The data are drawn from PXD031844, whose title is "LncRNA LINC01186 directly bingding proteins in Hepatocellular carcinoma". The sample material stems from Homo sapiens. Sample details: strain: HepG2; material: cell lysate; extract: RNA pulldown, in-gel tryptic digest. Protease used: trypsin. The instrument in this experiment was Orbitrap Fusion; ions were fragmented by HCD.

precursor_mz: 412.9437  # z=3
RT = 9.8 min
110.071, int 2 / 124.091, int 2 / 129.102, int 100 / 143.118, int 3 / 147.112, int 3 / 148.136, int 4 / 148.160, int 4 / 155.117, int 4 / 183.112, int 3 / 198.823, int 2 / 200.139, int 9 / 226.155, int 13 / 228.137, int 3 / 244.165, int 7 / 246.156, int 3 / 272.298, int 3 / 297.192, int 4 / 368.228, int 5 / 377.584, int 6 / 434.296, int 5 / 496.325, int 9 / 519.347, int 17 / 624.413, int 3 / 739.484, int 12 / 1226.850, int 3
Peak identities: y1 +K = 147.112, y2 +P = 244.165, y7 = 739.484, y8²⁺ +K = 434.296, y10²⁺ +AV = 519.347, b2 +AK = 200.139, y1-H2O = 129.102, y2-H2O = 226.155, b2-NH3 = 183.112, internal PKA = 297.192, internal PKAA = 368.228, internal PKAAK = 496.325
Leading candidate: AKAVKPKAAKPK
Probability: 90%
Mods: none; Elemental formula: C57H105N17O13; Precursor error: +1.2 ppm; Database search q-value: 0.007; Order taken from the database: A1-K2, A3-V4, P6-K10